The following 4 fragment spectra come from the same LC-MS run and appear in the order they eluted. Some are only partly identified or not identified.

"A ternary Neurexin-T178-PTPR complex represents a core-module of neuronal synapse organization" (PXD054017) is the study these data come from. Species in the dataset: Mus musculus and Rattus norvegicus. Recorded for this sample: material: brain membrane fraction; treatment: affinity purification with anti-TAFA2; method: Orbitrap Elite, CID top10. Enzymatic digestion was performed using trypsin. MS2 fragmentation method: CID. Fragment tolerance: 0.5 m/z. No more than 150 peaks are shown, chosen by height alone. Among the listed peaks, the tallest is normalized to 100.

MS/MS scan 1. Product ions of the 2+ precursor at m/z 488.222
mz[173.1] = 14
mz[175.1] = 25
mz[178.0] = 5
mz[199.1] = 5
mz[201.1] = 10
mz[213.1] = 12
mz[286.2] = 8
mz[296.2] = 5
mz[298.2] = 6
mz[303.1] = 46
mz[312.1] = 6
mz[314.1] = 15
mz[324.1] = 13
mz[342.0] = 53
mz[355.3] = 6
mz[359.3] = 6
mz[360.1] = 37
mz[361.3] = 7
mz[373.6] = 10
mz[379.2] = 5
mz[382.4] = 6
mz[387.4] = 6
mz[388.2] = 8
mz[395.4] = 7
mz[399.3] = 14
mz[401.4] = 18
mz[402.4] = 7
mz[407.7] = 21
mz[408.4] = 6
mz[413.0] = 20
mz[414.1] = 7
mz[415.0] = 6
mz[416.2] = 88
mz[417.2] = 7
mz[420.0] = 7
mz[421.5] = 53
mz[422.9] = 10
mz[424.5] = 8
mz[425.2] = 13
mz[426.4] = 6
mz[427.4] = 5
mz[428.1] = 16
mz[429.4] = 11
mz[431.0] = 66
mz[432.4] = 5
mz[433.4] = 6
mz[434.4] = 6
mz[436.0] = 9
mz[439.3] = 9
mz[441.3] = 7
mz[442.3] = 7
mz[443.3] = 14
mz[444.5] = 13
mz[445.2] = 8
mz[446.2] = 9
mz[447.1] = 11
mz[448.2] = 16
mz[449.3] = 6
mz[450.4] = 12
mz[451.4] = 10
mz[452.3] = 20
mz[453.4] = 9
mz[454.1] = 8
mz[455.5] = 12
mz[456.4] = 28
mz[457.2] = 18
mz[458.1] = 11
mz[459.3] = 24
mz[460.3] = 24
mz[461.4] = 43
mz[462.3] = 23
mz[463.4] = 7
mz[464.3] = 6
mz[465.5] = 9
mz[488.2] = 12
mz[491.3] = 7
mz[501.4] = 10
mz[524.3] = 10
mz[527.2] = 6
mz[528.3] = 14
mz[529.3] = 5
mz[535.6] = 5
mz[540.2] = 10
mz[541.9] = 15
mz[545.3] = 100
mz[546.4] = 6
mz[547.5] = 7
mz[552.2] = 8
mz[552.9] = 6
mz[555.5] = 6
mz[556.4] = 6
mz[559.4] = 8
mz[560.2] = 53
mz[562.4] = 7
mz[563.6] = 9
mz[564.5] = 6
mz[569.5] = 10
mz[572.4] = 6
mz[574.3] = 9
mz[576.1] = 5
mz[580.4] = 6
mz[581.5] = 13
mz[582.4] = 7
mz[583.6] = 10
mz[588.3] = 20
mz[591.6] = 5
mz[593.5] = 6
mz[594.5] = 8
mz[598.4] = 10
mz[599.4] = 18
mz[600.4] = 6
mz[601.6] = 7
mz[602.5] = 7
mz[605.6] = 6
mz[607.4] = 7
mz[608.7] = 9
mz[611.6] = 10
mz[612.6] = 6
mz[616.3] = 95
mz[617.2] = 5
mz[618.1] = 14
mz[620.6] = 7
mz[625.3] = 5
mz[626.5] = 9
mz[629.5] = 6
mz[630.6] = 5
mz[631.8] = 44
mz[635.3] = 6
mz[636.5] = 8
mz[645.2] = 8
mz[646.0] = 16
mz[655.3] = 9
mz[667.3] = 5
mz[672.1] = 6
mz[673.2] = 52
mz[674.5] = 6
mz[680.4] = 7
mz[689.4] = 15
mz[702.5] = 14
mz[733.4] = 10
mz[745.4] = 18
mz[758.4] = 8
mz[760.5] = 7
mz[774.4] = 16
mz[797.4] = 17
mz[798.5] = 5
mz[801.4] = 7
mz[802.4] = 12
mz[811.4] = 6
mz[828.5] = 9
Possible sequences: {"[Formyl]-DSEAELQR": "85%", "other": "15%"}
Explained peaks:
175.1,y1
303.1,y2
416.2,y3
545.3,y4
616.3,y5
745.4,y6
360.1,b3
431.0,b4
560.2,b5
673.2,b6
801.4,b7
286.2,y2-NH3
527.2,y4-H2O
528.3,y4-NH3
213.1,b2-H2O
342.0,b3-H2O
655.3,b6-H2O
417.2,y3 M+1
529.3,y4-NH3 M+1
546.4,y4 M+1
617.2,y5 M+1

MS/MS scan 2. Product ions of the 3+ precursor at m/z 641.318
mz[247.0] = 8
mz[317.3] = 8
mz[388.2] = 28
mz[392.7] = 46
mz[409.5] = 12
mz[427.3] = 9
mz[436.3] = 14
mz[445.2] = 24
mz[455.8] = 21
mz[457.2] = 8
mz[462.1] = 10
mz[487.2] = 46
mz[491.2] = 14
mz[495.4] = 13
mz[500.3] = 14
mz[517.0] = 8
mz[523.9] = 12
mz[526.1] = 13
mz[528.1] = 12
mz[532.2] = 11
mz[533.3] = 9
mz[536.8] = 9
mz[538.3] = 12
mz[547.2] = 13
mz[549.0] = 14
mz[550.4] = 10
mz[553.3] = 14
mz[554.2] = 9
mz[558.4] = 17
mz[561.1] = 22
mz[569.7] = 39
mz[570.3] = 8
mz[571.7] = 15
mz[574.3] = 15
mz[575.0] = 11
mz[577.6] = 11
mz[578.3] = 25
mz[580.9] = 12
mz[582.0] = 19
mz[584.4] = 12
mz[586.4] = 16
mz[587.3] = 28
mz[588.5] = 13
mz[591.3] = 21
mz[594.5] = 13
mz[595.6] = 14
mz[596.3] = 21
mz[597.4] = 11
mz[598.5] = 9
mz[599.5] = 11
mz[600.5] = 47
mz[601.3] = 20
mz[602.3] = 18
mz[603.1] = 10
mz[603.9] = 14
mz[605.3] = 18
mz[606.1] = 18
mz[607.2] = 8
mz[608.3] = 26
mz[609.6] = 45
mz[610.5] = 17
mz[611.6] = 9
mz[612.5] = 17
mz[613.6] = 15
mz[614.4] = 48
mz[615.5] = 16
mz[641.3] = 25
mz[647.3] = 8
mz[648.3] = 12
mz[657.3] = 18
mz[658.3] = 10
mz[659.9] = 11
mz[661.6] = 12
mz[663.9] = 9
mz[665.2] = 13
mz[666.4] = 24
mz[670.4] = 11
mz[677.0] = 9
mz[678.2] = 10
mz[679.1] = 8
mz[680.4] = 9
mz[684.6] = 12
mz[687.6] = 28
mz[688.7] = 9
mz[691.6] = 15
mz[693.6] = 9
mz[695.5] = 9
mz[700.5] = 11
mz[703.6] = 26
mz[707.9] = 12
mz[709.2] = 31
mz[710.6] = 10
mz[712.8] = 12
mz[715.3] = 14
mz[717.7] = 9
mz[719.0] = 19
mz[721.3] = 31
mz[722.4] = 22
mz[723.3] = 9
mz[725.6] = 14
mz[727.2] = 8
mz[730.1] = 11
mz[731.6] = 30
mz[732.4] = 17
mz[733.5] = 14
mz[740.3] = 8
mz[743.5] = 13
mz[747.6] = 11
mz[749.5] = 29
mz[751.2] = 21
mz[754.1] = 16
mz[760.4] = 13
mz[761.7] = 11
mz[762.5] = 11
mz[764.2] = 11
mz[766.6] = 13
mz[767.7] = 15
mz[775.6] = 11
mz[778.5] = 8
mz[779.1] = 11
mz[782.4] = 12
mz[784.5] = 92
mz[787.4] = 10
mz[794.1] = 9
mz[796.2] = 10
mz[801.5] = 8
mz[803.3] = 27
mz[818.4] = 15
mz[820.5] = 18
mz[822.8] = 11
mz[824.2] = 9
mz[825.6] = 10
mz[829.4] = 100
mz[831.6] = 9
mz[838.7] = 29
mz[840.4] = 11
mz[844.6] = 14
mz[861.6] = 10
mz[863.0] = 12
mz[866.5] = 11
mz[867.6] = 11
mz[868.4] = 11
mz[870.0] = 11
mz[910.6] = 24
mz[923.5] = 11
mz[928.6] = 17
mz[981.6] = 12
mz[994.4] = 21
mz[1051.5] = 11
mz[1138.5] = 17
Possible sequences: {"FVTDQSAC[Propionamide]AGSPSLVAAAR": "70%", "other": "30%"}
Explained peaks:
317.3,y3
388.2,y4
487.2,y5
600.5,y6
687.6,y7
784.5,y8
392.7,y8++
928.6,y10
666.4,y14++
591.3,b5
749.5,b7
923.5,b8
994.4,b9
1051.5,b10
1138.5,b11
569.7,b11++
609.6,b12-H2O++
709.2,b14-H2O++
688.7,y7 M+1

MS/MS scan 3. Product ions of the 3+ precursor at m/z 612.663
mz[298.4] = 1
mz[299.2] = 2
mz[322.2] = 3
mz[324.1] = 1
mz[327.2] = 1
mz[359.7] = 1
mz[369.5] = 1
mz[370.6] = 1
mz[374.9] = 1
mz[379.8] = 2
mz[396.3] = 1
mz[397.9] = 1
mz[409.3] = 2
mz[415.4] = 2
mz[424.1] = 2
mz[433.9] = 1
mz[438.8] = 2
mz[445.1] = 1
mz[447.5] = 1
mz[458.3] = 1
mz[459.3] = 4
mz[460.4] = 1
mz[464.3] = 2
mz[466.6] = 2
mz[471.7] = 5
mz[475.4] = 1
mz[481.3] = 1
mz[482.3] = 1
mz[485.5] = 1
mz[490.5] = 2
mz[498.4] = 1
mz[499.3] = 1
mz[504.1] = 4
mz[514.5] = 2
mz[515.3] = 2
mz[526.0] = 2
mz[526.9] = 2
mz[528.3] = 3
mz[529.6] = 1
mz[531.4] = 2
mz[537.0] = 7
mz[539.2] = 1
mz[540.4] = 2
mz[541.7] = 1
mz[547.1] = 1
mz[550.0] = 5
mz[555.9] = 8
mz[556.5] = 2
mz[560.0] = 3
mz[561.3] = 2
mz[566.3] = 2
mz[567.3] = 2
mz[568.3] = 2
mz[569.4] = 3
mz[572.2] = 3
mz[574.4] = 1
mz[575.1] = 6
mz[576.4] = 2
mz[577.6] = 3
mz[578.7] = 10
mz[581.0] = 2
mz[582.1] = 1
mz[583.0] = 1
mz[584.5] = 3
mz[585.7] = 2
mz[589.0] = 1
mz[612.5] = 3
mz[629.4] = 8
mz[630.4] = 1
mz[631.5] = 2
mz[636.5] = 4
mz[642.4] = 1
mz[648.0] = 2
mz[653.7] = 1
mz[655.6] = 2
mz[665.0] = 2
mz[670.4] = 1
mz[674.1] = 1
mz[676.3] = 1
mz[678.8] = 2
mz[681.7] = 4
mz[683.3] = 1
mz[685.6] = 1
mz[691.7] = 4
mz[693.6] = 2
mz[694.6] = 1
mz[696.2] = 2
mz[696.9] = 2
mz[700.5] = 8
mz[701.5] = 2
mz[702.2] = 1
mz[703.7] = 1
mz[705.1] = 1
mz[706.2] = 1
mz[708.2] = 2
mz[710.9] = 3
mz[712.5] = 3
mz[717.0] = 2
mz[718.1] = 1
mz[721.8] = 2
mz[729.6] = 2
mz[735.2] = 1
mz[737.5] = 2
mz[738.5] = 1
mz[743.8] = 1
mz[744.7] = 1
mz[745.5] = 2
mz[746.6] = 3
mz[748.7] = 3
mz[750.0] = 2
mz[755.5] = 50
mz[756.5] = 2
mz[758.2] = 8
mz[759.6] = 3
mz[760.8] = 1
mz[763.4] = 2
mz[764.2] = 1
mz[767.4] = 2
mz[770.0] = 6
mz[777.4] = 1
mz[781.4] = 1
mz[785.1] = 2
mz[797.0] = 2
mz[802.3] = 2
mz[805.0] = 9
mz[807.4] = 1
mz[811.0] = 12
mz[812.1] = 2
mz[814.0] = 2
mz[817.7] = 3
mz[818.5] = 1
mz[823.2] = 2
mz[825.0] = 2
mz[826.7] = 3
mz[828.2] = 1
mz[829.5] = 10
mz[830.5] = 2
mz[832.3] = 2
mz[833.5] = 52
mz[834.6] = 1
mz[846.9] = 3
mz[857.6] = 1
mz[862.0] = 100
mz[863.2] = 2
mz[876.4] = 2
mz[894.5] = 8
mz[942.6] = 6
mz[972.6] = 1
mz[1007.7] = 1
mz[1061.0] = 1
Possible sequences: unassigned

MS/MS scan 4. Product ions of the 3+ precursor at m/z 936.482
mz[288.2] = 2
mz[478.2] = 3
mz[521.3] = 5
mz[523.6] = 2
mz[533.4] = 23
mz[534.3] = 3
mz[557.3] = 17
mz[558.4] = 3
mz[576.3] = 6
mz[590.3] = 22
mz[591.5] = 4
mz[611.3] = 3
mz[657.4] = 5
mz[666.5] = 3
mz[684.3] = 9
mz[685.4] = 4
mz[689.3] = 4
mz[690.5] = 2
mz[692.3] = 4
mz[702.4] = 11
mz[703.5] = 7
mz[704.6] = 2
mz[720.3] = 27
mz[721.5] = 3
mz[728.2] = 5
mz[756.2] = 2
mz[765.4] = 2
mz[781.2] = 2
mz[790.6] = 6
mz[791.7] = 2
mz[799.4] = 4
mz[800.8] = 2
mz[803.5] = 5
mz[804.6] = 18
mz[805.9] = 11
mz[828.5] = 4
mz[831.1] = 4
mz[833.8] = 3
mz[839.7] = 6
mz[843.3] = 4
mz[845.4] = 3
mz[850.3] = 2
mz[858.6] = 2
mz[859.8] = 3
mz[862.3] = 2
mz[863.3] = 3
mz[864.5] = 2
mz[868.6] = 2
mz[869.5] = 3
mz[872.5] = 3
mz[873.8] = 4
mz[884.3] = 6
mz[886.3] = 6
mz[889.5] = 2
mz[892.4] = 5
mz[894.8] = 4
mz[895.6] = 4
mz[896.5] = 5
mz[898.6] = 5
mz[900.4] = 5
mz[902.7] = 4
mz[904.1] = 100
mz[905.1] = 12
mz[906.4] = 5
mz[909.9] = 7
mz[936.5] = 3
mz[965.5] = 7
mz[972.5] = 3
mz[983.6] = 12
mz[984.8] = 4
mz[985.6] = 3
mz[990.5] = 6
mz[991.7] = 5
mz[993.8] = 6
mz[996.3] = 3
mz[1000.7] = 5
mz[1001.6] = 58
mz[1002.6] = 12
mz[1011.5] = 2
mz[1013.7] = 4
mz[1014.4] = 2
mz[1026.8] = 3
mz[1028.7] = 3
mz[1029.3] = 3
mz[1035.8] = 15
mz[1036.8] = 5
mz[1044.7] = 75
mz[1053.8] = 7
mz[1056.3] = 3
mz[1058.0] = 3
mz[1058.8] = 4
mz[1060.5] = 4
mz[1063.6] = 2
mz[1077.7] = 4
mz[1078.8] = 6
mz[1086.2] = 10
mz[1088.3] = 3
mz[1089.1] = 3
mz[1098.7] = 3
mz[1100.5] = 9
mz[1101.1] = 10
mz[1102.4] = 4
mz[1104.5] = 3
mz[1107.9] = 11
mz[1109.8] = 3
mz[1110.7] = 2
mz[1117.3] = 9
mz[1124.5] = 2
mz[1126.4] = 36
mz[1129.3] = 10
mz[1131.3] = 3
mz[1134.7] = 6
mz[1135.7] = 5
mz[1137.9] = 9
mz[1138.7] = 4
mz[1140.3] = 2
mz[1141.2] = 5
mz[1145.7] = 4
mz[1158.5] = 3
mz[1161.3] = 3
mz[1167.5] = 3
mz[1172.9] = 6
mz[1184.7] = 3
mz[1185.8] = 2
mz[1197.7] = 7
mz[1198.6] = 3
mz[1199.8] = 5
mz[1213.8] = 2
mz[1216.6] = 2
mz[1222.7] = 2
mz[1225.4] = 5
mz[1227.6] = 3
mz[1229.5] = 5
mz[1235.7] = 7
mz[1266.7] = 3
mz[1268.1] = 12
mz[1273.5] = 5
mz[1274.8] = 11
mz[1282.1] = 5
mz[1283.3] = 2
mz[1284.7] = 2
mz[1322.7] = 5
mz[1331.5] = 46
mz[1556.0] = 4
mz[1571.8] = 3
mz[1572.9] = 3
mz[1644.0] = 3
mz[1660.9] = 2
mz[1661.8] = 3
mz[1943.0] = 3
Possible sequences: {"TTAPSVYPLAPVC[Carbamidomethyl]GGTTGSSVTLGC[Propionamide]LVK": "70%", "other": "30%"}
Explained peaks:
533.4,y4
590.3,y5
804.6,y7
990.5,y9
1134.7,y11
1235.7,y12
805.9,y16++
904.1,y18++
1044.7,y21++
1126.4,y22++
1268.1,y25++
557.3,b6
720.3,b7
1001.6,b10
1098.7,b11
1197.7,b12
1137.9,b24++
1331.5,b27++
1035.8,y21-H2O++
1117.3,y22-H2O++
702.4,b7-H2O
799.4,b8-H2O
983.6,b10-H2O
1100.5,b23-H2O++
1129.3,b24-H2O++
534.3,y4 M+1
558.4,b6 M+1
591.5,y5 M+1
984.8,b10-H2O M+1
1135.7,y11 M+1
1198.6,b12 M+1